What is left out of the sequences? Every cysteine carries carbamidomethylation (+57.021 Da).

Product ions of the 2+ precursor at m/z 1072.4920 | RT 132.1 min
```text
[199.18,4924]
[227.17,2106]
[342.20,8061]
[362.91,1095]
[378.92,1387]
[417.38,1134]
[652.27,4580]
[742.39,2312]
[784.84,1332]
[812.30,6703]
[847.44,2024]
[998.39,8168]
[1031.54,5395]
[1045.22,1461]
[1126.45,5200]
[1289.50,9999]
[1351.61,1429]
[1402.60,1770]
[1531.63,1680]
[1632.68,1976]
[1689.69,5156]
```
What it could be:
* IIDLGTEIYQWCGSSCNK (99%)
Modifications: only the fixed ones
Formula: C92H142N24O31S2
Calculated mass: 2142.9714 Da
Mass error: -0.9 ppm
Share of listed intensity explained: 80%
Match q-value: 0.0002
Observed mass: 2142.969 Da
Fragment annotation: a2 199.18, b2 227.17, b3 342.20, y6 652.27, b7 742.39, y7 812.30, y8 998.39, y9 1126.45, y10 1289.50, y11 1402.60, y12 1531.63, y13 1632.68, y14 1689.69

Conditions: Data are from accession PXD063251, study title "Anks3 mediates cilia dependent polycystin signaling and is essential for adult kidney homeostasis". Biological source: Mus musculus. Conditions of this sample: strain: Pkd1 flox/flox; Pax8rtTA; TetOCre; material: primary kidney cell culture; extract: anti-Anks3 immunoprecipitate, 75 kDa gel band. The sample was digested using trypsin. The instrument used was Q Exactive Plus.